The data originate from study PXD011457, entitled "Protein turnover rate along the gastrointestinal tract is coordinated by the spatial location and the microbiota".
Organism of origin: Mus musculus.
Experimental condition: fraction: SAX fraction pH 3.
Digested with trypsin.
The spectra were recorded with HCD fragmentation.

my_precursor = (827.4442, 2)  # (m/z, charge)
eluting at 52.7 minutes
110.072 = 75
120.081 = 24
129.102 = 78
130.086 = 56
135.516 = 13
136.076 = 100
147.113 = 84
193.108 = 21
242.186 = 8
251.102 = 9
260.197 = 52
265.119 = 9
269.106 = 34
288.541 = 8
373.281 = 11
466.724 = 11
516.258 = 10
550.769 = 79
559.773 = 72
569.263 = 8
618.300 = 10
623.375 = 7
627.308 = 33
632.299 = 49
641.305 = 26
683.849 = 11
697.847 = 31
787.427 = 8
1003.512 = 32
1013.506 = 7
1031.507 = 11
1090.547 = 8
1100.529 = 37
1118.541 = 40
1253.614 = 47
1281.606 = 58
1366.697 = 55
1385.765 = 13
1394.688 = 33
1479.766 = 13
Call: HMGSRLYSVSYLLK [firm]
Mods: none; Chemical formula: C75H120N20O20S; Calculated monoisotopic mass: 1652.8708 Da; Precursor error: +1.8 ppm; Intensity explained: 87%; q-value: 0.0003; From protein: Filamin-A (Flna, Q8BTM8); Organism: Mus musculus; Neutral mass: 1652.874 Da; Residues the ladder does not order: H1-M2, G3-R5, L6-S8
Annotated peaks:
| m/z | ion |
|---|---|
| 110.072 | H immonium |
| 129.102 | y1-H2O |
| 130.086 | y1-NH3 |
| 136.076 | Y immonium |
| 147.113 | y1 |
| 242.186 | y2-H2O |
| 251.102 | int YS |
| 260.197 | y2 |
| 269.106 | b2 |
| 373.281 | y3 |
| 466.724 | b8 2+ |
| 516.258 | b9 2+ |
| 550.769 | b10-H2O 2+ |
| 559.773 | b10 2+ |
| 569.263 | b5 |
| 623.375 | y5 |
| 632.299 | b11-H2O 2+ |
| 641.305 | b11 2+ |
| 697.847 | b12 2+ |
| 1003.512 | a9 |
| 1013.506 | b9-H2O |
| 1031.507 | b9 |
| 1090.547 | a10 |
| 1100.529 | b10-H2O |
| 1118.541 | b10 |
| 1253.614 | a11 |
| 1281.606 | b11 |
| 1366.697 | a12 |
| 1394.688 | b12 |